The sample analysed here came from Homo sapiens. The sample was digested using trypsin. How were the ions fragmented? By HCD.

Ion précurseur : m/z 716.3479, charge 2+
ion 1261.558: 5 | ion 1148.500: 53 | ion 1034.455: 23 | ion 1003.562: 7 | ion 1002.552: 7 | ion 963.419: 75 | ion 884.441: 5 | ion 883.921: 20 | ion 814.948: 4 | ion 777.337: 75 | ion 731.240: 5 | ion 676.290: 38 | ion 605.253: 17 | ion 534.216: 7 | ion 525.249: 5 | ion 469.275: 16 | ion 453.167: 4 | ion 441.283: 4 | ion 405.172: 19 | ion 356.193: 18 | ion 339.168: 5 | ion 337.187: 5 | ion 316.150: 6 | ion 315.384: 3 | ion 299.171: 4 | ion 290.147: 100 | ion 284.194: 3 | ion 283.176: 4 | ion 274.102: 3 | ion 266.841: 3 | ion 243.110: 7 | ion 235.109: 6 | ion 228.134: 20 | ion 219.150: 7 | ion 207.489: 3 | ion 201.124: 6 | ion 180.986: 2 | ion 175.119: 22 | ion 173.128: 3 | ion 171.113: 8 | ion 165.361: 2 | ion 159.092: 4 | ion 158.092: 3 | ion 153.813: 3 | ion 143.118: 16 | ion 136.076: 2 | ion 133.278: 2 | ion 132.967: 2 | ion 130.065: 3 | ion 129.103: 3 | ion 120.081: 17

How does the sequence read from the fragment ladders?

The precursor m/z of 716.3479 at charge 2+ translates to a neutral mass of 1430.681 Da.

y-ion ladder, read starting at the C-terminus, from H2O plus a proton (19.018):
y1 175.119: +156.101 = R
y2 290.147: +115.028 = D
y3 405.172: +115.025 = a mass that would fit D
y4 534.216: +129.044 = E
y5 605.253: +71.037 = A
y6 676.290: +71.037 = A
y7 777.337: +101.047 = T
y8 963.419: +186.082 = W
y9 1034.455: +71.036 = A
y10 1148.500: +114.045 = N
What is left from the last y ion to MH+: 283.19 = a gap, left open

b series, read from the N-terminus, beginning at a proton (1.007):
b2 171.113: +170.106 = possibly A + V, or G + L/I (order not shown)
b3 284.194: +113.081 = L/I
b5 469.275: +185.081 = possibly A + N, or G + Q (order not shown)

Putting the steps together: (170.106 Da)LNAWTAAE(115.025 Da)DR. This is not a full sequence. L = Leu or Ile.

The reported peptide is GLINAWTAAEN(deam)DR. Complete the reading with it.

GL accounts for the 170.106 gap (calc. 170.106).
N(deam) accounts for the 115.025 gap (calc. 115.027).
Total: 1430.679 Da calculated, 1430.681 Da from the precursor.

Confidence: 99%
Peak annotations: a2 143.118; y1-NH3 158.092; W immonium 159.092; b2 171.113; y1 175.119; internal IN 228.134; b3 284.194; y2 290.147; internal INA 299.171; y3 405.172; a5 441.283; b5 469.275; y4 534.216; y5 605.253; y6 676.290; y7 777.337; y8 963.419; y9 1034.455; y10 1148.500